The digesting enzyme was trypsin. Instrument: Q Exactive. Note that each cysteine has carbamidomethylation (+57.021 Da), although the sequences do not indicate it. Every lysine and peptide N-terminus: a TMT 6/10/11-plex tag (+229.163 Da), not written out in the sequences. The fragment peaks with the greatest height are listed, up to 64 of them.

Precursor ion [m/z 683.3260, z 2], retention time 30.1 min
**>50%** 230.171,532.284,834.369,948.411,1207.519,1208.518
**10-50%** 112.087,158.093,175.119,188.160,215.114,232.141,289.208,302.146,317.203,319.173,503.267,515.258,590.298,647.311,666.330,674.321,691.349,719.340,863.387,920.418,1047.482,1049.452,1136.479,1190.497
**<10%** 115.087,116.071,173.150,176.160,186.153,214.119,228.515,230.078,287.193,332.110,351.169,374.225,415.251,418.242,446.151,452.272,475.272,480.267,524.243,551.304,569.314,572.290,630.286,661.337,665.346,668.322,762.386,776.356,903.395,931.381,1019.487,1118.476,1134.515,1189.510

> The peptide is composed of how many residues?
Peptide length = 11 residues.

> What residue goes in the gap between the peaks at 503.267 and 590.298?
Observed difference: 87.031. Matching residue: serine (S). Residue mass: 87.032.

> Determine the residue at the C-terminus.
R = arginine.

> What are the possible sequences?
1) SGESEDNVSGR, probability 99%

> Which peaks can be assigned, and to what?
175.119 y1+
232.141 y2+
319.173 y3+
418.242 y4+
532.284 y5+
647.311 y6+
776.356 y7+
863.387 y8+
1049.452 y10+
317.203 b1+
374.225 b2+
503.267 b3+
590.298 b4+
719.340 b5+
834.369 b6+
948.411 b7+
1047.482 b8+
1134.515 b9+
158.093 y1-NH3+
215.114 y2-NH3+
302.146 y3-NH3+
515.258 y5-NH3+
630.286 y6-NH3+
572.290 b4-H2O+
931.381 b7-NH3+
289.208 a1+
475.272 a3+
691.349 a5+
920.418 a7+
1019.487 a8+
674.321 prec-H2O++
214.119 internal NV
230.078 internal DN
332.110 internal SED
446.151 internal SEDN
112.087 imm(R-NH3)
230.171 intact tag

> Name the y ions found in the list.
y1, y2, y3, y4, y5, y6, y7, y8 and y10.

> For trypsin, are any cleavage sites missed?
No missed cleavages.

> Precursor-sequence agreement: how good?
m/z calculated: 683.3258. Resulting error: +0.3 ppm.